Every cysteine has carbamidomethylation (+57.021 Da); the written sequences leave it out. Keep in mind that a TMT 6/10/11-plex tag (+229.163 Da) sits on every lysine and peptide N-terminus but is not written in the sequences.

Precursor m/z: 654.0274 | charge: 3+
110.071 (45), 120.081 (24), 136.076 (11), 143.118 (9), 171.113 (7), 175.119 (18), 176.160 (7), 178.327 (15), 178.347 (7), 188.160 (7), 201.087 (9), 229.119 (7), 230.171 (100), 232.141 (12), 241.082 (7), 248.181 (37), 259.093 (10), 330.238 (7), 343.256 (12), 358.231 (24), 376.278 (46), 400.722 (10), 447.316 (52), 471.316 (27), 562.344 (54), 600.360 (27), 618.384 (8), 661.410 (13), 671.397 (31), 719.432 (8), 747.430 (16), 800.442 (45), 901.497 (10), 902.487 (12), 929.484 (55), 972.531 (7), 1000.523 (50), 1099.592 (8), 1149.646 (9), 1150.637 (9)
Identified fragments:
376.278,y1
447.316,y2
562.344,y3
661.410,y4
343.256,b1
471.316,b2
600.360,b3
671.397,b4
800.442,b5
929.484,b6
1000.523,b7
1099.592,b8
972.531,a7
143.118,int. AV-CO
171.113,int. AV
201.087,int. EA
229.119,int. VE
241.082,int. EE-H2O
259.093,int. EE
230.171,whole tag
Leading candidate: LQEAEEAVEAVN(+0.98)AK [99%]
Monoisotopic mass: 1959.0566 Da
Precursor mass error: +1.9 ppm
Intensity explained: 66%
Bonds covered: 12 of 13
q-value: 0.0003
Residues the ladder does not order: E9-A10

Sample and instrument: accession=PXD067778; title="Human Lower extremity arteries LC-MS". Organism of origin: Homo sapiens. Experimental condition: material: lower extremity artery. Proteolysis was carried out with trypsin. Tandem mass spectra were obtained on TripleTOF 5600 by means of HCD fragmentation.